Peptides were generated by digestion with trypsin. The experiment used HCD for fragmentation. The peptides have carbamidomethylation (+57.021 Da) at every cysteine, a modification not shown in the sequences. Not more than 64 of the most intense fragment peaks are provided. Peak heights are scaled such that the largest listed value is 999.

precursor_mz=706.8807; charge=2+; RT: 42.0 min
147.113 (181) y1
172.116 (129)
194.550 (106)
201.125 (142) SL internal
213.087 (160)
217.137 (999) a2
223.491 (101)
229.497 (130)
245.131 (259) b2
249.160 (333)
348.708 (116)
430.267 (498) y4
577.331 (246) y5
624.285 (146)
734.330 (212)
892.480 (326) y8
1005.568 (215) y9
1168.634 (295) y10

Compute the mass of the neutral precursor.
Neutral mass: 1411.747 Da; formula: (m/z − 1.00728) × 2.

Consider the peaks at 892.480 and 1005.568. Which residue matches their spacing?
The match is leucine or isoleucine (L/I): gap 113.088, residue mass 113.084.

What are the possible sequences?
MIYLDSLFPSVK
ID confidence: 99%